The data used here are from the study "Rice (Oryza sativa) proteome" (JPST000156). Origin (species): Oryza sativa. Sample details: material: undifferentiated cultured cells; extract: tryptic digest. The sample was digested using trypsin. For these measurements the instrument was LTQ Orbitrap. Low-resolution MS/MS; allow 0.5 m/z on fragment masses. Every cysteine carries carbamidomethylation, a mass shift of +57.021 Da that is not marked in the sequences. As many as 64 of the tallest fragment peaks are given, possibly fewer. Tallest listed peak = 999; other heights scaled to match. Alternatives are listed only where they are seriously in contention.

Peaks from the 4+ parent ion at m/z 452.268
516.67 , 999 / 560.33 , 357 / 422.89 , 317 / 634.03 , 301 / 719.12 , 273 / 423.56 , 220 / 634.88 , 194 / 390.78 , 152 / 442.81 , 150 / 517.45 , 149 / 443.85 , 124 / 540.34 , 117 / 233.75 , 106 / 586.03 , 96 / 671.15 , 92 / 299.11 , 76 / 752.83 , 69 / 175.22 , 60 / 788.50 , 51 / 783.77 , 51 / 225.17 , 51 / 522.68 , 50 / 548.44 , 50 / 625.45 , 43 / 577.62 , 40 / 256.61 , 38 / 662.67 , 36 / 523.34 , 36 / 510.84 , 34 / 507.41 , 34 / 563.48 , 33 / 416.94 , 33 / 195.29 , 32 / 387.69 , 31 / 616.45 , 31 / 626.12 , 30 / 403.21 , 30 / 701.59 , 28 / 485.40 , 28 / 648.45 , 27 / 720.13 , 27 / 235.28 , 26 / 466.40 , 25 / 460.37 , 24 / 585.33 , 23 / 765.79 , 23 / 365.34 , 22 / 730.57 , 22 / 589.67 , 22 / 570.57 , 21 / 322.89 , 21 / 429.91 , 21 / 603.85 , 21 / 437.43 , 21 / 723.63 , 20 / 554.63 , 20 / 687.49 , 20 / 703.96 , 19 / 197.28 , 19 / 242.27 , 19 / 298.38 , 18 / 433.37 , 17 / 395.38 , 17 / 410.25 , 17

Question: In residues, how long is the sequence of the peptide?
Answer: 15 residues.

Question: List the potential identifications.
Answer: KIQGIPHLRPAEYKR (99%)

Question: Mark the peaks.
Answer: {"175.22": "y1+", "466.40": "y3+", "233.75": "y3++", "460.37": "y7++", "516.67": "y8++", "585.33": "y9++", "390.78": "y9+++", "634.03": "y10++", "422.89": "y10+++", "719.12": "y12++", "560.33": "y14+++", "540.34": "b5+", "671.15": "b12++", "523.34": "b5-NH3+"}

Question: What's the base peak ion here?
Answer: The ion y8++ gives the peak at m/z 516.67; it corresponds to the last 8 residues (LRPAEYKR), charge 2+.

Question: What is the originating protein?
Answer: 60S ribosomal protein L34 (OsJ_29349, A3BYS9), residues 50 to 64; the same sequence is also encoded elsewhere (other genes: 2).